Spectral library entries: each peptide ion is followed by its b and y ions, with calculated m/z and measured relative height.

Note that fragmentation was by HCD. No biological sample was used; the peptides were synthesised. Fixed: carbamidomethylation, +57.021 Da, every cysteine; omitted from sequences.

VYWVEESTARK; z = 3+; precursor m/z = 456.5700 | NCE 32
[820.4159,100%] [y7]
[919.4843,54%] [y8]
[691.3734,36%] [y6]
[562.3307,30%] [y5]
[553.2855,21%] [y9++]
[460.2458,12%] [y8++]
[263.1390,10%] [b2]
[475.2987,9%] [y4]
[410.7116,7%] [y7++]
[374.2510,6%] [y3]
[634.8171,6%] [y10++]
[449.2183,5%] [b3]
[281.6690,4%] [y5++]
[147.1128,2%] [y1]
[303.2139,1%] [y2]
[346.1903,1%] [y6++]

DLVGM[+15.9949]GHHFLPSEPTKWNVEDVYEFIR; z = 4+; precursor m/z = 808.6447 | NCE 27
[1055.0181,100%] [y17++]
[229.1183,71%] [b2]
[968.7973,59%] [y24+++]
[1001.8201,53%] [y25+++]
[562.2713,52%] [b10++]
[898.4543,41%] [y14++]
[703.6811,36%] [y17+++]
[727.3774,36%] [y5]
[505.7293,30%] [b9++]
[1123.5353,29%] [b10]
[1070.5153,27%] [y8]
[941.4727,23%] [y7]
[826.4457,19%] [y6]
[328.1867,12%] [b3]
[564.3140,12%] [y4]
[718.8350,12%] [b13++]
[1283.6266,12%] [y10]
[435.2714,10%] [y3]
[1006.4916,10%] [y16++]
[1010.4512,9%] [b9]
[1169.5837,8%] [y9]
[1111.5601,7%] [y18++]
[175.1190,6%] [y1]
[802.7109,6%] [b21+++]
[836.0849,6%] [y20+++]
[863.3829,6%] [b8]
[1253.6237,6%] [y20++]
[1469.7059,6%] [y11]
[432.1951,5%] [b8++]
[741.3758,5%] [y18+++]
[799.4041,5%] [y12++]
[835.7338,5%] [b22+++]
[364.1923,3%] [y5++]
[585.2955,3%] [y9++]
[610.7977,3%] [b11++]
[817.8852,3%] [b15++]
[900.7784,3%] [y22+++]
[1031.9938,3%] [b18++]
[1039.5148,3%] [y26+++]
[1185.0942,3%] [y19++]
[385.2082,2%] [b4]
[949.7902,2%] [y23+++]
[1203.5627,2%] [b21++]
[1253.0970,2%] [b22++]
[599.3053,1%] [y14+++]
[881.9327,1%] [b16++]
[1081.5281,1%] [b19++]

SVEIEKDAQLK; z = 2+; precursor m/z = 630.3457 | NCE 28
[537.2955,100%] [y9++]
[316.1503,63%] [b3]
[831.4570,59%] [y7]
[187.1077,58%] [b2]
[1073.5837,49%] [y9]
[944.5411,40%] [y8]
[702.4145,36%] [y6]
[459.2926,26%] [y4]
[472.7742,23%] [y8++]
[147.1128,21%] [y1]
[574.3195,21%] [y5]
[260.1969,17%] [y2]
[801.3989,16%] [b7]
[586.8297,15%] [y10++]
[1000.4946,15%] [b9]
[429.2344,12%] [b4]
[1113.5786,9%] [b10]
[558.2770,7%] [b5]
[872.4360,6%] [b8]
[388.2554,4%] [y3]
[500.7509,3%] [b9++]
[416.2322,2%] [y7++]
[557.2930,2%] [b10++]
[351.7109,1%] [y6++]

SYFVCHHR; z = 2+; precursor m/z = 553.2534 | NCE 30
[855.4042,100%] [y6]
[609.2674,99%] [y4]
[428.2057,93%] [y6++]
[708.3358,75%] [y5]
[251.1026,71%] [b2]
[398.1711,42%] [b3]
[449.2368,35%] [y3]
[175.1190,34%] [y1]
[312.1779,29%] [y2]
[509.7374,20%] [y7++]
[354.6716,18%] [y5++]
[305.1374,12%] [y4++]
[931.3879,4%] [b7]
[497.2395,3%] [b4]

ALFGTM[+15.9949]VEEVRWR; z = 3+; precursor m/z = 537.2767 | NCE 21
[713.3508,100%] [y11++]
[639.8166,34%] [y10++]
[185.1284,19%] [b2]
[611.3058,4%] [y9++]
[332.1969,3%] [b3]
[560.7820,2%] [y8++]
[769.8928,1%] [y12++]

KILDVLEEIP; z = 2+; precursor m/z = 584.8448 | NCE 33
[116.0706,100%] [y1]
[940.5350,49%] [b8]
[811.4924,18%] [b7]
[1053.6190,18%] [b9]
[682.4498,13%] [b6]
[569.3657,12%] [b5]
[229.1547,6%] [y2]
[470.2973,5%] [b4]
[355.2704,3%] [b3]
[406.2498,2%] [b7++]
[242.1863,1%] [b2]
[341.7285,1%] [b6++]